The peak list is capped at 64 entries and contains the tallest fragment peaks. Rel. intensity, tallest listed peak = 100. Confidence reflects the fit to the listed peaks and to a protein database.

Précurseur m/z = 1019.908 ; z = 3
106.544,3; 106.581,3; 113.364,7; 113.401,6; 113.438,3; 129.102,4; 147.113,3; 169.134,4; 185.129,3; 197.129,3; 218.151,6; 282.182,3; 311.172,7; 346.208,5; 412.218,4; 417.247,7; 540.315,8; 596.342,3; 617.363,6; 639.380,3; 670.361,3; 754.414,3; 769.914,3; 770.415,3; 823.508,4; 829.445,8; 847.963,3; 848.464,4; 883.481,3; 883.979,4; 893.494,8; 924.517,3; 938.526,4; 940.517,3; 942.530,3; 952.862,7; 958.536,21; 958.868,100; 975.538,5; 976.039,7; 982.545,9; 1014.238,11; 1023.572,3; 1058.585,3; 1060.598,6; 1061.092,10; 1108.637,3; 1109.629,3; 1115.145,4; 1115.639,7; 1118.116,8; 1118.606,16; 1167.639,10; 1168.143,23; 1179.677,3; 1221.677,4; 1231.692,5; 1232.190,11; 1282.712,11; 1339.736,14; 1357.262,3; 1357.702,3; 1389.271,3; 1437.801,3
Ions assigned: 129.102: y1-18 | 147.113: y1 | 185.129: b2 | 218.151: y2 | 282.182: b3 | 311.172: int(PVN) | 346.208: y3 | 412.218: int(PVNT) | 417.247: y4 | 540.315: int(PVNTK) | 596.342: b6 | 617.363: y6 | 639.380: int(PVNTKV) | 670.361: y13(2+) | 769.914: y15(2+) | 770.415: y15(2+) isotope | 823.508: b8 | 829.445: y8 | 847.963: y17(2+) | 848.464: y17(2+) isotope | 883.481: y18(2+) | 883.979: y18(2+) isotope | 924.517: y9-18 | 938.526: b9 | 942.530: y9 | 958.536: y29(3+) | 975.538: y20(2+) | 976.039: y20(2+) isotope | 1014.238: prec-17(3+) | 1023.572: y21-17(2+) | 1058.585: b22(2+) | 1060.598: y22(2+) | 1061.092: y22(2+) isotope | 1108.637: b11 | 1115.145: b23(2+) | 1115.639: b23(2+) isotope | 1118.116: y23(2+) | 1167.639: y24(2+) | 1168.143: y24(2+) isotope | 1179.677: b12 | 1231.692: y25(2+) | 1232.190: y25(2+) isotope | 1282.712: y12 | 1339.736: y13
Proposed sequence: LAPVNTKVDGIAIAGVAQGPKDIPDTVAQAK [99%]
Modified residues: none; Elemental formula: C135H229N37O43; Monoisotopic mass: 3056.6870 Da; Explained intensity: 58%; Cleavages seen: 20 of 30; Organism: Methanococcus maripaludis

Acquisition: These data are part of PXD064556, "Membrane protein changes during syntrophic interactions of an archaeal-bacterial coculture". Organisms in this study: Nitratidesulfovibrio vulgaris str. Hildenborough and Methanococcus maripaludis S2. Recorded for this sample: treatment: monoculture; material: whole cells; medium: CCMA medium, anaerobic, 37 °C; time: stationary phase. Digested with trypsin. MS instrument: Orbitrap Exploris 480 | fragmentation: HCD.